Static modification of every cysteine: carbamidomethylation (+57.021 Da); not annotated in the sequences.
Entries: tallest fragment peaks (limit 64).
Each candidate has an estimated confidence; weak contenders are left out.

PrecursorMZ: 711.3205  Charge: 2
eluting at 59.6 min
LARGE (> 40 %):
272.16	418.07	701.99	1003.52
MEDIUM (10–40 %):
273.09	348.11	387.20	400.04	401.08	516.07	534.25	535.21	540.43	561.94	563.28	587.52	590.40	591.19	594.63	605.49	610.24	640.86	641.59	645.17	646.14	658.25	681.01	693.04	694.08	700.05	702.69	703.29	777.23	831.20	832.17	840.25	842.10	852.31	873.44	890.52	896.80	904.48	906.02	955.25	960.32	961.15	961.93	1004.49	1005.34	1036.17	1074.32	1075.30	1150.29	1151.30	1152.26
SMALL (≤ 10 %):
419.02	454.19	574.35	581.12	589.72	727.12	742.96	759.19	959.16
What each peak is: 272.16 (y2), 387.20 (y3), 516.07 (y4), 645.17 (y5), 831.20 (y6), 959.16 (y7), 1074.32 (y8), 348.11 (b3), 591.19 (b5), 777.23 (b6), 1150.29 (b9), 759.19 (b6-H2O), 701.99 (parent-H2O^2+), 646.14 (y5 iso1), 1075.30 (y8 iso1), 1151.30 (b9 iso1)
Candidate peptides:
1. SFLDQWEEDPR [0.99]
Elemental formula: C63H88N16O22
Calculated monoisotopic mass: 1420.6259 Da
Precursor error: +0.4 ppm
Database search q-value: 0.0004
Observed mass: 1420.626 Da
Stretches of unproven order: S1-L3, P10-R11

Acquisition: The digest was prepared with trypsin. Tandem mass spectra were obtained by CID. Fragment tolerance: 0.5 m/z.